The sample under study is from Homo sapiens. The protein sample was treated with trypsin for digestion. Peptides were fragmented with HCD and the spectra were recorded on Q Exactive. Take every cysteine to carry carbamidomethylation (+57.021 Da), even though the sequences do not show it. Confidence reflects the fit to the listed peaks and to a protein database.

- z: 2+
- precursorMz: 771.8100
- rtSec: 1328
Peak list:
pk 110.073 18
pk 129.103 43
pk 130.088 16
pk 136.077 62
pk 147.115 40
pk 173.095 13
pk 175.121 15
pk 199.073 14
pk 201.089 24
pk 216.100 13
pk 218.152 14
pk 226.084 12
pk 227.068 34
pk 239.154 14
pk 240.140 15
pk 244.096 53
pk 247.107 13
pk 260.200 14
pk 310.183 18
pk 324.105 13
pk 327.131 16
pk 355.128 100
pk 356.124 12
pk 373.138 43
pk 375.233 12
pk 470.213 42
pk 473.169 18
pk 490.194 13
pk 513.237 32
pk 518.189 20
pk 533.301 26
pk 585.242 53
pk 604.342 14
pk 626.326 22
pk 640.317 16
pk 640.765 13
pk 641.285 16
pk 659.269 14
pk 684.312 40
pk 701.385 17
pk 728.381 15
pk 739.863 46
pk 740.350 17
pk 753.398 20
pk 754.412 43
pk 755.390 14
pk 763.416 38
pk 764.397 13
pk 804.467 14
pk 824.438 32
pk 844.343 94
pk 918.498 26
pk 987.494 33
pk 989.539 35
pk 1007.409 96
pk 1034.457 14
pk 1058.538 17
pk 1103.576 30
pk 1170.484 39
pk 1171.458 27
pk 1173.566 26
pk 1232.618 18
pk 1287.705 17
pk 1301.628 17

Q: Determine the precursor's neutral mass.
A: Mass (neutral) 1541.605 Da, computed as (m/z − 1.00728) × 2.

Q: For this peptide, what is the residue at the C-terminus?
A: Lysine [K].

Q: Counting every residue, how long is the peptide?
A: Residue count: 11.

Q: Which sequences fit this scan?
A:
* EDQYYCVDCYK	almost certain, 99%

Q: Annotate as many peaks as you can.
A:
y1-H2O	129.103
y1-NH3	130.088
imm Y	136.077
y1	147.115
b2-H2O	227.068
y2	310.183
b3-H2O	355.128
b3	373.138
y3	470.213
b4-H2O	518.189
y4	585.242
y9-H2O^2+	640.765
y5	684.312
y6	844.343
y7	1007.409
y8	1170.484

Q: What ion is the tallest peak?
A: What appears at m/z 355.128 is b3-H2O, namely the first 3 residues (EDQ), charge 1+ after loss of water.

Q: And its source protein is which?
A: Four and a half LIM domains protein 1 (FHL1, Q13642), residues 204 to 214.

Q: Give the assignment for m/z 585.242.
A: m/z 585.242 is assigned as y4, that is, the last 4 residues (DCYK), charge 1+.

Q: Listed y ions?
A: y1, y2, y3, y4, y5, y6, y7 and y8.